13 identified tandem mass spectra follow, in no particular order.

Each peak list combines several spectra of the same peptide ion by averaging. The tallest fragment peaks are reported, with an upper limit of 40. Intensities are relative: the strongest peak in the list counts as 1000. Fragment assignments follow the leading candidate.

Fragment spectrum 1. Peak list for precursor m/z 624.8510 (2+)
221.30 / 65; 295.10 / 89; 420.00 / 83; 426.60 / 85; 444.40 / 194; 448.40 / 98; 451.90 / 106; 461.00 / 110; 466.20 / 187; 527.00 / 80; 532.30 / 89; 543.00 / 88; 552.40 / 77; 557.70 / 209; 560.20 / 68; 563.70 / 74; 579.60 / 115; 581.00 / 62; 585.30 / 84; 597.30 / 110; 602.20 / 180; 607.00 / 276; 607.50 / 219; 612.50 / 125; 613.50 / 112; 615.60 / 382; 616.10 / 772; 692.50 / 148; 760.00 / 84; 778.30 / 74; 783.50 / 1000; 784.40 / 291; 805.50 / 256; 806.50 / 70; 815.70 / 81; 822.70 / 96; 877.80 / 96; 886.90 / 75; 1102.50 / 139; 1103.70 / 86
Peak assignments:
y4 444.40
y7 +PEI 783.50
y8^2 +H 461.00
b4 466.20
b6 +PE 692.50
b7 +I 805.50
b10 +PSI 1102.50
b4-H2O 448.40
b8^2 or y8-H2O^2 451.90
p-H2O^2 616.10
y7+i 784.40
b7+i 806.50
b10+i 1103.70
Top hit: LNTHPEIPSIK
Confidence: 99%
Alternatives: none
Calculated monoisotopic mass: 1247.6874 Da; Protein match: Protein sym1 (sym1, O14142)

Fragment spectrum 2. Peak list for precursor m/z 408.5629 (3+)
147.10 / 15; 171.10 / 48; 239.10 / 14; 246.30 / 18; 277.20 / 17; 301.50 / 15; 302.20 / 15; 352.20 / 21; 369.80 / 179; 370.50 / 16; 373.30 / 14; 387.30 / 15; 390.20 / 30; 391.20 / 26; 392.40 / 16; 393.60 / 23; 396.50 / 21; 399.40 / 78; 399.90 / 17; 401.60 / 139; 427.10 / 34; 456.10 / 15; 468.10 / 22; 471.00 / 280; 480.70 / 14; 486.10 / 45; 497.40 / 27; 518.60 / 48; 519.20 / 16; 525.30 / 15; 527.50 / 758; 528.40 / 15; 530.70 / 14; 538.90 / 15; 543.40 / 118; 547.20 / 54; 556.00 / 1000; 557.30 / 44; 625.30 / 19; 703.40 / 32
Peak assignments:
y4 497.40
y6^2 +LQ 369.80
y7^2 +D 427.10
y8^2 +S 471.00
y9^2 +L 527.50
y10^2 +G 556.00
b2 +LG 171.10
b5 +LSD 486.10
Top hit: LGLSDLQNHVK
Confidence: 99%
Alternatives: none
Calculated monoisotopic mass: 1222.6670 Da; Protein match: Nucleoporin alm1 (alm1, Q9UTK5)

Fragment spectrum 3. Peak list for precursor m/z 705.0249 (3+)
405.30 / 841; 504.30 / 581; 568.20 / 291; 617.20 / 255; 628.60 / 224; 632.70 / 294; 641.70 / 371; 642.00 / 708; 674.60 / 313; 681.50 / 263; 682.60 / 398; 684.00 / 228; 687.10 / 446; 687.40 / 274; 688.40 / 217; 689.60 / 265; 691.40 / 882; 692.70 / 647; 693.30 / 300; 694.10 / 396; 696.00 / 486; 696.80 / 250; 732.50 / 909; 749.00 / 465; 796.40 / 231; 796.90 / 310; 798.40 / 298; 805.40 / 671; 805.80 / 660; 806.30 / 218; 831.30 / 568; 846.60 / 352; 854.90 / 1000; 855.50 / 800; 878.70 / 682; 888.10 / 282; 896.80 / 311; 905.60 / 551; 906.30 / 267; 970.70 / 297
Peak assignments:
y3 +TER 405.30
y4 +V 504.30
y5 +L 617.20
y6 +D 732.50
y7 +V 831.30
b6 687.40
b10^2 568.20
b11^2 +F 642.00
b12^2 +V 691.40
b13^2 +D 749.00
b14^2 +L 805.40
b15^2 +V 854.90
b16^2 +T 905.60
b14-H2O^2 796.40
Top hit: IYVHSSVYDAFVDLVTER
Confidence: 90%
Alternatives: none
Calculated monoisotopic mass: 2112.0528 Da; Protein match: Succinate-semialdehyde dehydrogenase [NADP(+)] 1 (ssd1, Q9US47)

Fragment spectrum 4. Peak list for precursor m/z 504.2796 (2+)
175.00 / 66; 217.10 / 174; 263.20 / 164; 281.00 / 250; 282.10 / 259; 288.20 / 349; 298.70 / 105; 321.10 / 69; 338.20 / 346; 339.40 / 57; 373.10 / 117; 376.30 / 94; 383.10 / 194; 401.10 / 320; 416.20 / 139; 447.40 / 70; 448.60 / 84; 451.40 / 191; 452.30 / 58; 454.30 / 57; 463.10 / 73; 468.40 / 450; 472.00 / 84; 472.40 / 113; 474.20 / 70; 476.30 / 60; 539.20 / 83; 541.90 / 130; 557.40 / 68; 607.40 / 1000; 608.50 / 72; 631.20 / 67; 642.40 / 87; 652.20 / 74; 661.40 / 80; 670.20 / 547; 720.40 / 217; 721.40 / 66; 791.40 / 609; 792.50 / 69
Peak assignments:
y1 +R 175.00
y2 +Y 338.20
y3 +I 451.40
y5 +VG 607.40
y6 +L 720.40
y7 +A 791.40
b2 +SE 217.10
b3 +A 288.20
b4 +L 401.10
b6 +VG 557.40
b7 +I 670.20
y2-NH3 321.10
b4-H2O 383.10
b6-H2O 539.20
a7 642.40
y3+i 452.30
y5+i 608.50
y6+i 721.40
y7+i 792.50
Top hit: SEALVGIYR
Confidence: 99%
Alternatives: none
Calculated monoisotopic mass: 1006.5447 Da; Protein match: Structural maintenance of chromosomes protein 1 (psm1, O94383)

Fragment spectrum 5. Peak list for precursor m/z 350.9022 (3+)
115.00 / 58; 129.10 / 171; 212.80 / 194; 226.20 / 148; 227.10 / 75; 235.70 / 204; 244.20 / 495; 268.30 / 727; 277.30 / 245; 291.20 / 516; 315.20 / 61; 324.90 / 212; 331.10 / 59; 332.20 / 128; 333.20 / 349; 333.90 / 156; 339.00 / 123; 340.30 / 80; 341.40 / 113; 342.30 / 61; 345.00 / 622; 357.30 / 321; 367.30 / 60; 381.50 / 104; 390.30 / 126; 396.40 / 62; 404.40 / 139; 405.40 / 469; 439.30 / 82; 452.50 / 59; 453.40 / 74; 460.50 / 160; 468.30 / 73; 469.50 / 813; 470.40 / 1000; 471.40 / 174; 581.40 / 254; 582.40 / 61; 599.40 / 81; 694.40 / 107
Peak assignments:
y2 +PK 244.20
y3 +L 357.30
y4 +L 470.40
y4^2 235.70
y5 +E 599.40
y7^2 +PI 405.40
y8^2 +K 469.50
b4 452.50
b5 +E 581.40
b5^2 291.20
b6 +L 694.40
b7^2 +L 404.40
y1-H2O 129.10
y2-H2O 226.20
y3-NH3 340.30
y7-H2O^2 396.40
y8-H2O^2 460.50
b6-H2O^2 339.00
p-H2O^3 345.00
y4+i 471.40
Top hit: IKPIELLPK
Confidence: 99%
Alternatives: none
Calculated monoisotopic mass: 1049.6849 Da; Protein match: Probable 5-methyltetrahydropteroyltriglutamate--homocysteine methyltransferase (met26, Q9UT19)

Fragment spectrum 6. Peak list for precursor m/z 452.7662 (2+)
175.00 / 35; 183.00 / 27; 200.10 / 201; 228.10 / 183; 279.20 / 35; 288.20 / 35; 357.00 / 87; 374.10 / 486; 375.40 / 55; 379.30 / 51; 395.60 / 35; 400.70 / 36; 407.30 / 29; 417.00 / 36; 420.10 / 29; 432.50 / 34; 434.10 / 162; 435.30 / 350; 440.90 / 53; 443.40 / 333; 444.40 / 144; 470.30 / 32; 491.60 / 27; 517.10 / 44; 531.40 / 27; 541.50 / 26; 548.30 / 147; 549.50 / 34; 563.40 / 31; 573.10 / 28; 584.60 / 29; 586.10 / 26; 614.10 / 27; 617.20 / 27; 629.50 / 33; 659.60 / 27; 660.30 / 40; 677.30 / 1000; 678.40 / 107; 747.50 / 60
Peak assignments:
y1 +R 175.00
y2 +I 288.20
y3 +F 435.30
y4 +L 548.30
y5 +E 677.30
b2 +NI 228.10
b3 +E 357.00
b4 +L 470.30
b5 +F 617.20
y5-NH3 660.30
a2 200.10
p-H2O^2 443.40
y5+i 678.40
Top hit: NIELFIR
Confidence: 99%
Alternatives: none
Calculated monoisotopic mass: 903.5178 Da; Protein match: Pentatricopeptide repeat-containing protein 6, mitochondrial (ppr6, Q9USP3)

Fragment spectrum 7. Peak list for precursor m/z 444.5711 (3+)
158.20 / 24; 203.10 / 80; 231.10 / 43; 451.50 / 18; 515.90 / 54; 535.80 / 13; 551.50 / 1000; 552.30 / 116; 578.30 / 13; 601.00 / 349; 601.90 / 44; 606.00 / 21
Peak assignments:
y9^2 515.90
y10^2 +A 551.50
y11^2 +V 601.00
b2 +MV 231.10
a2 203.10
Top hit: MVAEVDRAEALK
Confidence: 90%
Alternatives: none
Calculated monoisotopic mass: 1330.6915 Da; Protein match: Elongation factor 3 (tef3, O94489)

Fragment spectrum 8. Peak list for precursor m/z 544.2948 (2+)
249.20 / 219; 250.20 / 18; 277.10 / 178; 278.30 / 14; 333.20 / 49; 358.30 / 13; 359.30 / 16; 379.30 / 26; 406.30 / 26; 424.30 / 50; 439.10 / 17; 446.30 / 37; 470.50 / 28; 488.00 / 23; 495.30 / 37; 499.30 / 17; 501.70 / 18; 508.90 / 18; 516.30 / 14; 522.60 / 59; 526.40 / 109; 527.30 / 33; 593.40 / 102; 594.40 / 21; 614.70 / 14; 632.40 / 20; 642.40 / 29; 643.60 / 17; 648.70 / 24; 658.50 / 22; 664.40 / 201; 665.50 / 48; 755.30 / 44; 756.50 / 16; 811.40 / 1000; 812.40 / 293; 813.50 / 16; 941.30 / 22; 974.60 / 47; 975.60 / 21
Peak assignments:
y3 +GEK 333.20
y4 +L 446.30
y5 +F 593.40
y6 +A 664.40
y7 +F 811.40
y8 +Y 974.60
y8^2 488.00
b2 +LY 277.10
b3 +F 424.30
b4 +A 495.30
b5 +F 642.40
b6 +L 755.30
a2 249.20
y5+i 594.40
y6+i 665.50
y8+i 975.60
Top hit: LYFAFLGEK
Confidence: 99%
Alternatives: none
Calculated monoisotopic mass: 1086.5750 Da; Protein match: Putative purine nucleoside phosphorylase (SPAC1805.16c, Q9UTG1)

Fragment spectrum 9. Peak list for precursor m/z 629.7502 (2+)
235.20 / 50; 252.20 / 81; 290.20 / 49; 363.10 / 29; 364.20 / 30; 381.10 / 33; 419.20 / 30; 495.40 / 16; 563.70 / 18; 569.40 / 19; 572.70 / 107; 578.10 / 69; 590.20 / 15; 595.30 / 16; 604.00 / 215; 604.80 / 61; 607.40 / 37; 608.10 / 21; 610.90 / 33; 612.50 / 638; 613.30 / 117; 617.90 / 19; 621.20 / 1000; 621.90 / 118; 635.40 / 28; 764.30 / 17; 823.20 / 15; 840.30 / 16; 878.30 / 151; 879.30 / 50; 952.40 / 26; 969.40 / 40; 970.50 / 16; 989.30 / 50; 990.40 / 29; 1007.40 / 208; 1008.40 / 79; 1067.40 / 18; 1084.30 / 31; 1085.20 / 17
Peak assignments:
y2 +DR 290.20
y3 +E 419.20
y5 +SE 635.40
y7 +NE 878.30
y8 +E 1007.40
y9^2 +H 572.70
b2 +NH 252.20
b3 +E 381.10
b7 840.30
b8 +E 969.40
b9 +D 1084.30
y8-H2O 989.30
b2-NH3 235.20
b3-H2O 363.10
b3-NH3 364.20
b5-NH3 607.40
b8-NH3 952.40
y7+i 879.30
b8+i 970.50
y8+i 1008.40
b9+i 1085.20
Top hit: NHENESEEDR
Confidence: 99%
Alternatives: none
Calculated monoisotopic mass: 1257.4858 Da; Protein match: Sterol 24-C-methyltransferase erg6 (erg6, O14321)

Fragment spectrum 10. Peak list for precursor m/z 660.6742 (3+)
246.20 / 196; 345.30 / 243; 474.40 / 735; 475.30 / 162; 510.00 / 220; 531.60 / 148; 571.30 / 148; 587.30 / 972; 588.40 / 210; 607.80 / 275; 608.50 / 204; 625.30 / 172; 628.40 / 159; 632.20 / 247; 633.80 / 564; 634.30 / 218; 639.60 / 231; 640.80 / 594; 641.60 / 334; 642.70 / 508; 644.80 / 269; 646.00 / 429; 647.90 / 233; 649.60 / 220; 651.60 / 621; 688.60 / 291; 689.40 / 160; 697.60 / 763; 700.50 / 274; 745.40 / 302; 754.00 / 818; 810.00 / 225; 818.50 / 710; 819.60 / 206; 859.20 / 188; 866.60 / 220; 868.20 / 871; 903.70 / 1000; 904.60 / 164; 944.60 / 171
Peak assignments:
y2 +VK 246.20
y3 +V 345.30
y4 +E 474.40
y5 +P 571.30
y6 +A 642.70
y12^2 697.60
b5 587.30
b7 +GT 745.40
b13^2 754.00
b14^2 +E 818.50
b15^2 +V 868.20
y12-H2O^2 688.60
b15-H2O^2 859.20
y4+i 475.30
b5+i 588.40
Top hit: RVTMVGTPYWM(ox)APEVVK
Confidence: 98%
Alternatives: none
Calculated monoisotopic mass: 1979.0009 Da; Protein match: Serine/threonine-protein kinase shk2 (shk2, Q10056)

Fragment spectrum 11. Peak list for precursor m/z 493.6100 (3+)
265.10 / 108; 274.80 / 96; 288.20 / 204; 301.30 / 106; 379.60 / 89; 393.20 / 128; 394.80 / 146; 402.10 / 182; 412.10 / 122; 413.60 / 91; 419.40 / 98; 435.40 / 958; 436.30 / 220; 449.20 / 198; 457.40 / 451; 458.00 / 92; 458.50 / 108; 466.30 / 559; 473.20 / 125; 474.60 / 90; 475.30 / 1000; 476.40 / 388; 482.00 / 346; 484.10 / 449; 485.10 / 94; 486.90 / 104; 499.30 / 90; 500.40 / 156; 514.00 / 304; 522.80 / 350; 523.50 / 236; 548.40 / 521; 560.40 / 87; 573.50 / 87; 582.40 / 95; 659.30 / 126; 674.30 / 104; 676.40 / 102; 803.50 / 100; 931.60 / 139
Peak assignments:
y2 +LR 288.20
y3 +F 435.40
y4 +L 548.40
y4^2 274.80
y5 +Q 676.40
b5 674.30
b6 +E 803.50
b7 +Q 931.60
b7^2 466.30
b8^2 +L 522.80
b7-H2O^2 457.40
b8-H2O^2 514.00
y3+i 436.30
Top hit: LYHLFEQLFLR
Confidence: 99%
Alternatives: none
Calculated monoisotopic mass: 1477.8082 Da; Protein match: GTPase-activating protein (gap1, P33277)

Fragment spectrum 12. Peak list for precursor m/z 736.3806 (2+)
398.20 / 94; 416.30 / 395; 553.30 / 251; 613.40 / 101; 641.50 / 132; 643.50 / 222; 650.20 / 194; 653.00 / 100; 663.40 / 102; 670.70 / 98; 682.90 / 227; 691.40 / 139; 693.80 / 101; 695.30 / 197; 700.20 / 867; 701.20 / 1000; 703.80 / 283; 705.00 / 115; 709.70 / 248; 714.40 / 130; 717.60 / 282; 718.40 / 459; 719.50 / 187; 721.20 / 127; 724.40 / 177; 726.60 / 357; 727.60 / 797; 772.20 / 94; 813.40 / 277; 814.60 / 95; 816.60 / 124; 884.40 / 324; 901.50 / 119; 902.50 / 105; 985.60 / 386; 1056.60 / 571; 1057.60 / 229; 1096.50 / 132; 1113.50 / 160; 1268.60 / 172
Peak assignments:
y4 416.30
y5 +H 553.30
y6 +F 700.20
y7 +L 813.40
y8 +A 884.40
y9 +T 985.60
y10 +Q 1113.50
b10 1056.60
b12 +PD 1268.60
b13^2 +G 663.40
y10-NH3 1096.50
b9-H2O 901.50
y4-H2O or y7-H2O^2 398.20
p-H2O^2 727.60
y7+i 814.60
b10+i 1057.60
Top hit: SSALQTALFHPDGK
Confidence: 99%
Alternatives: none
Calculated monoisotopic mass: 1470.7467 Da; Protein match: Probable U3 small nucleolar RNA-associated protein 18 (SPBC29A3.06, P78750)

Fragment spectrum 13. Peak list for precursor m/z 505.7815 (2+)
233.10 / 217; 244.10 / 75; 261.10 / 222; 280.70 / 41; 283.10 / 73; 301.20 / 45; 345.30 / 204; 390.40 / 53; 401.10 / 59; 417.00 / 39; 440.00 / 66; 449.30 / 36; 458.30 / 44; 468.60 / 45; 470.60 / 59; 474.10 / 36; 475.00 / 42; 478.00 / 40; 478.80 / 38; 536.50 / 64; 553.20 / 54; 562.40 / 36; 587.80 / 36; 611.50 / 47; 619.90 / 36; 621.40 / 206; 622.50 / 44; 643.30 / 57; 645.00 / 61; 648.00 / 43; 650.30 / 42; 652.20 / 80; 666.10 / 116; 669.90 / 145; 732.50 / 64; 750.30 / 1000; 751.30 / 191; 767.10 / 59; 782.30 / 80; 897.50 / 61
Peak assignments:
y2 +PK 244.10
y3 +T 345.30
y4 +L 458.30
y5 +Y 621.40
y6 +E 750.30
y7 +F 897.50
y7^2 449.30
b2 +LF 261.10
b4 +EY 553.20
b5 +L 666.10
a2 233.10
y5+i 622.50
y6+i 751.30
Top hit: LFEYLTPK
Confidence: 99%
Alternatives: none
Calculated monoisotopic mass: 1009.5484 Da; Protein match: Uncharacterized protein C16C9.01c (SPAC16C9.01c, Q09839)

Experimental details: The material is from Schizosaccharomyces pombe. The technique used to fragment the peptides was CID. Expect fragment mass errors of up to 0.5 m/z.